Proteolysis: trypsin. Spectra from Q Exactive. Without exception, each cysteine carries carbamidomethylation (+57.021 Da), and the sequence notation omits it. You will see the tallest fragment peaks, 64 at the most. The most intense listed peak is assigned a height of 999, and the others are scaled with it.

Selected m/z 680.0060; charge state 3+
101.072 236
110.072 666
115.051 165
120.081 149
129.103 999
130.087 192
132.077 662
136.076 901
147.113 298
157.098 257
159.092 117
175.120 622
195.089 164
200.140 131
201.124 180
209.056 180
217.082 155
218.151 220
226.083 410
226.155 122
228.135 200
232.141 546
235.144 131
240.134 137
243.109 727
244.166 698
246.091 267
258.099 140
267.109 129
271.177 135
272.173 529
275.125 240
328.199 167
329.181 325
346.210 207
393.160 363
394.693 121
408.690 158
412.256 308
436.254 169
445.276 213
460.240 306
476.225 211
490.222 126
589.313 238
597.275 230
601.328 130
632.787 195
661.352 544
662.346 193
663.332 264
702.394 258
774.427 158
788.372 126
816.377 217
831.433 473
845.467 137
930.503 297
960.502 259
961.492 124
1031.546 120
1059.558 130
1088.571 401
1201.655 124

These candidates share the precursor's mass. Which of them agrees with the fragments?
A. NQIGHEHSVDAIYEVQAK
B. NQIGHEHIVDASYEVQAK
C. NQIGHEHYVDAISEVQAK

Result: C, NQIGHEHYVDAISEVQAK.

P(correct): 0.99
Peak identities: imm. Q 101.072, imm. H 110.072, y1-H2O 129.103, y1-NH3 130.087, imm. Y 136.076, y1 147.113, y2-H2O 200.140, y2-NH3 201.124, y2 218.151, b2-NH3 226.083, b2 243.109, a3 328.199, y3-NH3 329.181, y3 346.210, b7²⁺ 408.690, y4 445.276, b8²⁺ 490.222, b10²⁺ 597.275, b11²⁺ 632.787, y6 661.352, y7 774.427, b14-H2O²⁺ 788.372, b7 816.377, y8 845.467, y9 960.502, y10 1059.558